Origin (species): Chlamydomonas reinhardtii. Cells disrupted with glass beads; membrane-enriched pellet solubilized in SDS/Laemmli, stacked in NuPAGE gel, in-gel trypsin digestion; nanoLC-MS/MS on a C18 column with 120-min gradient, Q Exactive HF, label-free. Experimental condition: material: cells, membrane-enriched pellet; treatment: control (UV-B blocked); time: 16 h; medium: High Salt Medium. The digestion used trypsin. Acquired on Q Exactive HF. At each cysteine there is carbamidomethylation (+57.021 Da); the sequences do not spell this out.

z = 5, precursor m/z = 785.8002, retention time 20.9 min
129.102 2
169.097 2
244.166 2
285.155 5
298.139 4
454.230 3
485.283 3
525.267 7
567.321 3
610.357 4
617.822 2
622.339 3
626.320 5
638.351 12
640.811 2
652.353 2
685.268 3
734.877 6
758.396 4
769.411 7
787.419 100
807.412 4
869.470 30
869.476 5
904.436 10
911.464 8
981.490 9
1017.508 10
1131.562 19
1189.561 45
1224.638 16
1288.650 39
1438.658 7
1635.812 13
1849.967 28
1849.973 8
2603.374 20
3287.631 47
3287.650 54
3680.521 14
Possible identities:
1) APELNIPAEEEEPAKEEAKPAAAAAAAKEEPAAEEKPK [0.90]
Chemical formula: C170H274N44O62; Precursor error: +0.2 ppm; Cleavages seen: 10 of 37; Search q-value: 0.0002; From protein: PB1 domain-containing protein (CHLRE_10g430501v5, A0A2K3D9U2); Protein positions: 639-676; Order not fixed by the main ion series: A1-P2, L4-N5, P7-E11, P13-K19, P20-A24, A25-E30, P31-K36, P37-K38
Annotated peaks:
| m/z | ion |
|---|---|
| 244.166 | y2 |
| 869.470 | y8 |
| 734.877 | y14^2 |
| 1849.967 | y19 |
| 2603.374 | y26 |
| 911.464 | y27^3 |
| 3287.631 | y32 |
| 169.097 | b2 |
| 298.139 | b3 |
| 525.267 | b5 |
| 638.351 | b6 |
| 129.102 | y1-H2O |
| 981.490 | y9-NH3 |
| 1635.812 | y32-NH3^2 |
| 610.357 | a6 |
| 285.155 | int(AAAA) |
| 454.230 | int(PELN) |
| 685.268 | int(PAEEEE) |